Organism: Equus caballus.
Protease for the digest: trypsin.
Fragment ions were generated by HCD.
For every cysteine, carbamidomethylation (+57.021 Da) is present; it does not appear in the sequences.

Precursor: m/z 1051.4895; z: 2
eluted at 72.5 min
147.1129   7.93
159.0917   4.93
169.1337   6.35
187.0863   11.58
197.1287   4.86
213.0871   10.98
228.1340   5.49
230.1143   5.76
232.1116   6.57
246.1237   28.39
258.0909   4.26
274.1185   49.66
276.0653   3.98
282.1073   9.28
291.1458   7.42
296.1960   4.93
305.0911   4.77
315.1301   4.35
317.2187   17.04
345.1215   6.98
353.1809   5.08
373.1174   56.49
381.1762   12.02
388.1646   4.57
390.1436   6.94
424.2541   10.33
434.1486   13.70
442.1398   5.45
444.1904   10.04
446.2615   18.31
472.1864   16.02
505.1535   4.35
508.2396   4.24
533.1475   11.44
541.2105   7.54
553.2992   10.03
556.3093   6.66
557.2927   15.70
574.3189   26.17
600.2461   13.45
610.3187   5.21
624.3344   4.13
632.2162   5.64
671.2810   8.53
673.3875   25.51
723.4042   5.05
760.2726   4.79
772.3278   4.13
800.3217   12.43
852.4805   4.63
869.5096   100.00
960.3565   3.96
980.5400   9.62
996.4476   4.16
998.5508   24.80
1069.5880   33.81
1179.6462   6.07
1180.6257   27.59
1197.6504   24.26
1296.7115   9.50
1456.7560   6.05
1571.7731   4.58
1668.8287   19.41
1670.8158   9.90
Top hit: SWCPDCVQAEPVVQEGLK (99%)
Mods: only the fixed ones | Chemical formula: C90H140N24O30S2 | Intensity explained: 80% | Cleavages seen: 14 of 17 | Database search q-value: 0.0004 | From protein: Thioredoxin domain-containing protein 17 (TXNDC17, A0A9L0RY71) | Position in protein: 41-58 | Species: Equus caballus | Residues the ladder does not order: S1-W2, P11-V12, G16-L17
Interpreted peaks:
  147.1129 y1 +K
  317.2187 y3 +GL
  446.2615 y4 +E
  574.3189 y5 +Q
  673.3875 y6 +V
  869.5096 y8 +PV
  998.5508 y9 +E
  1069.5880 y10 +A
  1197.6504 y11 +Q
  1296.7115 y12 +V
  1456.7560 y13 +C
  1571.7731 y14 +D
  1668.8287 y15 +P
  274.1185 b2 +SW
  434.1486 b3 +C
  556.3093 y5-H2O
  557.2927 y5-NH3
  852.4805 y8-NH3
  980.5400 y9-H2O
  1179.6462 y11-H2O
  1180.6257 y11-NH3
  246.1237 a2
  169.1337 PV-CO internal
  197.1287 PV internal
  213.0871 PD internal
  228.1340 VQ internal
  258.0909 CP internal
  276.0653 DC internal
  296.1960 PVV internal
  315.1301 QEG internal
  373.1174 CPD internal
  388.1646 CVQ internal
  424.2541 PVVQ internal
  472.1864 PDCV internal
  533.1475 CPDC internal
  553.2992 PVVQE internal
  600.2461 PDCVQ internal
  610.3187 PVVQEG internal
  671.2810 PDCVQA internal
  159.0917 imm. W